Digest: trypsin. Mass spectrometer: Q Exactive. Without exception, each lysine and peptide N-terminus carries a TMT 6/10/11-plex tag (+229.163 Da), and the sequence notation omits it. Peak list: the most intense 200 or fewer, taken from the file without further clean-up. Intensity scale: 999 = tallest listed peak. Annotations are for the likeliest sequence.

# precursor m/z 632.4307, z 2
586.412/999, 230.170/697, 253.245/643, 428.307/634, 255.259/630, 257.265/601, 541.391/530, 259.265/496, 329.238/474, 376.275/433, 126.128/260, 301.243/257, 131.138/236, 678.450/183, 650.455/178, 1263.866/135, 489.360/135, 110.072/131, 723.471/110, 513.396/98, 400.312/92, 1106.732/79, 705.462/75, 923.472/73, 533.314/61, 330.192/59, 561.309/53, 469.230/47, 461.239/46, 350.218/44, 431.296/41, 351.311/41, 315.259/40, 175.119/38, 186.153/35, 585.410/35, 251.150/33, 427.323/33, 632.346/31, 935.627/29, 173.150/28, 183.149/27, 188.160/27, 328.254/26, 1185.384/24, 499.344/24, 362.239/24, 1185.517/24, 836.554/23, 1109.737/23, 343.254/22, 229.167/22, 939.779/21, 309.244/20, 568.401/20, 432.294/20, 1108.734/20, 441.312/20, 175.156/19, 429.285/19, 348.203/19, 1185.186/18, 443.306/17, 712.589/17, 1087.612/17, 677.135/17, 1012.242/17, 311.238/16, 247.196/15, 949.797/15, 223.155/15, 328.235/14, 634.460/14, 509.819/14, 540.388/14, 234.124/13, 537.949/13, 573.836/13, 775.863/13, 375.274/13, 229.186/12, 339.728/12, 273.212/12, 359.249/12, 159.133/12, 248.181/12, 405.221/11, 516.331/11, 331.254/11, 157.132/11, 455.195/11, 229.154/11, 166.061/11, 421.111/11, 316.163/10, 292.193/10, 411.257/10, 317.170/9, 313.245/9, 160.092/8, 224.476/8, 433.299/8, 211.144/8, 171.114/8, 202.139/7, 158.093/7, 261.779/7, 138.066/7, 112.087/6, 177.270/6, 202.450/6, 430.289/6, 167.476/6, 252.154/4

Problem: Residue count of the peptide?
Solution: Its length is 7 residues.

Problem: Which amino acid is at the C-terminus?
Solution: Lysine [K].

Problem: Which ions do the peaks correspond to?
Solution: y3 at 586.412, tag ion at 230.170, b2 at 428.307, b3 at 541.391, b1 at 329.238, y1 at 376.275, reporter at 126.128, a1 at 301.243, reporter at 131.138, b4 at 678.450, a4 at 650.455, y2 at 489.360, immonium H at 110.072, y4 at 723.471, a3 at 513.396, a2 at 400.312, y4-H2O at 705.462, int(VLH) at 350.218, int(LH) at 251.150, y6 at 935.627, int(PI-CO) at 183.149, y4 2+ at 362.239, y5 at 836.554, y3-H2O at 568.401, int(LHP) at 348.203, int(LH-CO) at 223.155, b4 2+ at 339.728, y1-NH3 at 359.249, int(PI) at 211.144, int(LH) 13C at 252.154

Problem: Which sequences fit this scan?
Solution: VVLHPIK
Confidence in the match: firm, 99%